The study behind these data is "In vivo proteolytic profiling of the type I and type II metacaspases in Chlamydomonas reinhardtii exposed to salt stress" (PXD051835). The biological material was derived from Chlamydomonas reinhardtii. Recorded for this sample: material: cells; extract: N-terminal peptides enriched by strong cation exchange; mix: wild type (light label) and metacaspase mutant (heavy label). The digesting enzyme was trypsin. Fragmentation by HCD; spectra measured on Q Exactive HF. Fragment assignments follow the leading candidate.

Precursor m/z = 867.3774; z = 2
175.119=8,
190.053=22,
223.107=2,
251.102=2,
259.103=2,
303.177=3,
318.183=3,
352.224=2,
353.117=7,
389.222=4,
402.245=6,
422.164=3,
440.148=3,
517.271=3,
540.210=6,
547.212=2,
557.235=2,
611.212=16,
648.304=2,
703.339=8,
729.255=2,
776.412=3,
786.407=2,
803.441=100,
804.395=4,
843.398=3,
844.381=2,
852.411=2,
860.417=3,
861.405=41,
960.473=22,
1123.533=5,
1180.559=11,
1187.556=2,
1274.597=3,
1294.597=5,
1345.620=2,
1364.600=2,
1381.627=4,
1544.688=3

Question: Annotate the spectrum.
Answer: 175.119 y1 | 303.177 y2 | 402.245 y3 | 517.271 y4 | 703.339 y6 | 861.405 y8 | 960.473 y9 | 1123.533 y10 | 1180.559 y11 | 1294.597 y12 | 1381.627 y13 | 1544.688 y14 | 190.053 b1 | 353.117 b2 | 440.148 b3 | 611.212 b5 | 843.398 y8-H2O | 844.381 y8-NH3 | 1364.600 y13-NH3 | 547.212 b5-CH4SO | 223.107 int YS-CO | 251.102 int YS | 259.103 int SNG | 422.164 int YSNG

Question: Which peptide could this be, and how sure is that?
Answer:
  [Acetyl]-M[Oxidation]YSNGYVGTGEDVQR: 0.99

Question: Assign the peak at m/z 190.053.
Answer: The annotation at m/z 190.053 is b1, which stands for the first residue (M), charge 1+.

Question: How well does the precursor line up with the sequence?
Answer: The calculated m/z is 867.3754, so the error is +2.3 ppm.